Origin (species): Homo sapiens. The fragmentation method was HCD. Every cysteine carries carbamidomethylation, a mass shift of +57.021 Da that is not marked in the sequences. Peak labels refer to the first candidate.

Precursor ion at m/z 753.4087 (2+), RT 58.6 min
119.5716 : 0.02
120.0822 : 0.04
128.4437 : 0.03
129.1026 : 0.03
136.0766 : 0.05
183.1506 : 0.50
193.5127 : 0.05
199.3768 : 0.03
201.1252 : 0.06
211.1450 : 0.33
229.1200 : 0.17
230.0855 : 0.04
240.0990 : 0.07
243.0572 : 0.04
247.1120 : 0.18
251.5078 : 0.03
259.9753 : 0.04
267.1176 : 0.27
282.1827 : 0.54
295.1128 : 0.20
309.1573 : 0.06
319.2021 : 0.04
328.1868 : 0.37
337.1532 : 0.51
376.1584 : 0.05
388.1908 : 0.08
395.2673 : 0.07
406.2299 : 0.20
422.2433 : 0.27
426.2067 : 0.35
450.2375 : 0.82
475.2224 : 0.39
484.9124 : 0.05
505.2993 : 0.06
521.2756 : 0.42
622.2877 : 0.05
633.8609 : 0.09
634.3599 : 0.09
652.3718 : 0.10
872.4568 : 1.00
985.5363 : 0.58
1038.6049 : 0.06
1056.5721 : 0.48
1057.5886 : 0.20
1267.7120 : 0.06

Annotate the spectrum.
F immonium 120.0822
y(1)-H2O 129.1026
Y immonium 136.0766
int PL-CO 183.1506
y(2)-NH3 201.1252
int PL 211.1450
b(2) 240.0990
int PLA 282.1827
a(3) 309.1573
y(3) 319.2021
b(3) 337.1532
int PLAL 395.2673
y(4) 406.2299
a(4) 422.2433
b(4) 450.2375
y(5) 505.2993
b(5) 521.2756
y(12)^2 633.8609
b(6) 634.3599
y(6) 652.3718
y(8) 872.4568
y(9) 985.5363
y(10) 1056.5721

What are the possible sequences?
(-17.03)-QQPLALGYFVSTAK (secure)